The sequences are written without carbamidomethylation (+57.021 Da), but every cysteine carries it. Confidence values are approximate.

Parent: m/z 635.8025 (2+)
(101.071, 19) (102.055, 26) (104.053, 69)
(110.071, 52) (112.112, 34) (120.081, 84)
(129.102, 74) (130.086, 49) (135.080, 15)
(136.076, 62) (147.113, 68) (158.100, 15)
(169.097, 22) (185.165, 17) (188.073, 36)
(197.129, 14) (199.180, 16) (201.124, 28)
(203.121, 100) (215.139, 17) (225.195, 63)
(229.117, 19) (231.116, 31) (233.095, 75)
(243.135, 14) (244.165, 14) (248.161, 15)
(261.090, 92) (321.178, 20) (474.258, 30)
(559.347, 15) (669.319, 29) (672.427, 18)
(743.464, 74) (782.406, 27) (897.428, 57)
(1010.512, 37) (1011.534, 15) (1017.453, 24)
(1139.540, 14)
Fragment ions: 147.11 [y1 +K]; 321.18 [y3 +SS]; 669.32 [y6 +NSF]; 782.41 [y7 +L]; 897.43 [y8 +D]; 1010.51 [y9 +I]; 1139.54 [y10 +E]; 261.09 [b2 +ME]; 129.10 [y1-H2O]; 130.09 [y1-NH3]; 233.10 [a2]; 201.12 [internal ID-CO]; 215.14 [internal EI-CO]; 229.12 [internal ID]; 243.14 [internal EI]; 102.06 [imm E]; 104.05 [imm M]; 120.08 [imm F]
Best hit: MEIDLNSFSSK
ID confidence: very high, 99%
Close rivals: none close
PTMs: none; Theoretical neutral mass: 1269.5911 Da; Matched intensity: 53%; Organism: Danio rerio; Stretches of unproven order: N6-F8

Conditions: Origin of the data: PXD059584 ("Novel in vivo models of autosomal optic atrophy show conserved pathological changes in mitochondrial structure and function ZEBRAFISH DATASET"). Sample from Danio rerio. Conditions of this sample: material: larval heads. Proteins were proteolysed with trypsin. Acquisition instrument: Q Exactive. These are deconvoluted peaks, so an ion of higher charge, the precursor included, can appear at its 1+ m/z.